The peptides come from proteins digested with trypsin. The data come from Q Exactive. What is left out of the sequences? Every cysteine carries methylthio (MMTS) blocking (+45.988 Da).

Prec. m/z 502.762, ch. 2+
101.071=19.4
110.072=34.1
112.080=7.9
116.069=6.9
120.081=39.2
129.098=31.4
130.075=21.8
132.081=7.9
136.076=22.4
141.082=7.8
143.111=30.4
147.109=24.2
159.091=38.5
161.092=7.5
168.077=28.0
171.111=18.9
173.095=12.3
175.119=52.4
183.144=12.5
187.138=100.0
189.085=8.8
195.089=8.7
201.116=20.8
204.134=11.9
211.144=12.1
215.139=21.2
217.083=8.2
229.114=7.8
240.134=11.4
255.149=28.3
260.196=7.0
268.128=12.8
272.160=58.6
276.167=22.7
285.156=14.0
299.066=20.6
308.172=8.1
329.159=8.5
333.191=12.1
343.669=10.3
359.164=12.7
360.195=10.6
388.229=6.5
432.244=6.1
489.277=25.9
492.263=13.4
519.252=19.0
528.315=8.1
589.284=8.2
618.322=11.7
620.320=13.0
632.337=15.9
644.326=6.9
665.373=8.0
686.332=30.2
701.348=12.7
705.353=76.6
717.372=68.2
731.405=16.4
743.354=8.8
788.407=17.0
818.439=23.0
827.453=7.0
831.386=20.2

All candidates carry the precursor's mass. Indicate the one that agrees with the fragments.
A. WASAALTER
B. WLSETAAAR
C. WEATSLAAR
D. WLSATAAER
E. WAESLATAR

Candidate B: WLSETAAAR. Matches (b and y ions) = 2 for A, 6 for B, 2 for C, 4 for D and 2 for E.

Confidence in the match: 0.99
Identified fragments: 159.091 imm. W | 175.119 y1 | 388.229 y4 | 489.277 y5 | 618.322 y6 | 705.353 y7 | 818.439 y8